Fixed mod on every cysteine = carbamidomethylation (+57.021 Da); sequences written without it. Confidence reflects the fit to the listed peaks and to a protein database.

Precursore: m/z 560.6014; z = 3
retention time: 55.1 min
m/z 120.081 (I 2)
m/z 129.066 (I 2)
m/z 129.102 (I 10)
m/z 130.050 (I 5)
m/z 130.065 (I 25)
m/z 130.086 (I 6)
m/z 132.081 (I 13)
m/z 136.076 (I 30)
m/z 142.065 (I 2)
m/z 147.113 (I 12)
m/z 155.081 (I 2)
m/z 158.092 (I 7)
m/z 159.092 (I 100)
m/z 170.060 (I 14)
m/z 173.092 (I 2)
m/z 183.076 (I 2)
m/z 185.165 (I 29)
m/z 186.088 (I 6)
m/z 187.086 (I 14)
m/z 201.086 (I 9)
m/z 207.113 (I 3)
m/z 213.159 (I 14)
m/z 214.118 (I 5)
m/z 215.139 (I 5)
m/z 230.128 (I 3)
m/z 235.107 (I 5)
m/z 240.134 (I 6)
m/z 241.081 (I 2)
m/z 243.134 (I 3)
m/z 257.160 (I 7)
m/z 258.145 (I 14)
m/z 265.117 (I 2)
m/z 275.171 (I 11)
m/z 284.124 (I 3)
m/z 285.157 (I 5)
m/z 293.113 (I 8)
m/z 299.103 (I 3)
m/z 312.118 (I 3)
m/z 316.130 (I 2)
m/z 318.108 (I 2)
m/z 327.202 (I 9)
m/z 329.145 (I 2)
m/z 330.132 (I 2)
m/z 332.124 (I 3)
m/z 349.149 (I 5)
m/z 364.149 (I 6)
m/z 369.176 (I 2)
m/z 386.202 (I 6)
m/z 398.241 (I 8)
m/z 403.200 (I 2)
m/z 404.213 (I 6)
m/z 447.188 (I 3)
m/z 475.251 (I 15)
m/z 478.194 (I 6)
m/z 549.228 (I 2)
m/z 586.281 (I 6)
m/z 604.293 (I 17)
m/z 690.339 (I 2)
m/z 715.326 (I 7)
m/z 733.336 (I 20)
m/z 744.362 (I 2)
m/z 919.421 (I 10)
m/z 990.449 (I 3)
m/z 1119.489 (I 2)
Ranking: {"IVNAYEAWEEAEQK": "secure, 99%"}
Mods: none
Monoisotopic mass: 1678.7839 Da
Share of listed intensity explained: 78%
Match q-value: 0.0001
From protein: PhoH-like protein (ybeZ, P0A9K5)
Protein positions: 316-329
Taxon: Escherichia coli
Stretches of unproven order: I1-V2
What each peak is: 147.113 y1, 275.171 y2, 404.213 y3, 475.251 y4, 604.293 y5, 733.336 y6, 919.421 y7, 990.449 y8, 1119.489 y9, 213.159 b2, 327.202 b3, 398.241 b4, 690.339 b6, 129.102 y1-18, 130.086 y1-17, 257.160 y2-18, 258.145 y2-17, 386.202 y3-18, 586.281 y5-18, 715.326 y6-18, 744.362 b7-17, 185.165 a2, 158.092 NA-28 internal, 173.092 EA-28 internal, 183.076 EA-18 internal, 186.088 NA internal, 201.086 EA internal, 207.113 AY-28 internal, 214.118 VN internal, 235.107 AY internal, 265.117 YE-28 internal, 285.157 VNA internal, 293.113 YE internal, 312.118 EEA-18 internal, 316.130 WE internal, 329.145 AEQ internal, 330.132 EEA internal, 349.149 NAY internal, 364.149 AYE internal, 478.194 NAYE internal, 136.076 imm Y, 159.092 imm W

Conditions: Sample species: Escherichia coli. The proteins had been digested by trypsin. Tandem mass spectra were obtained on Q Exactive.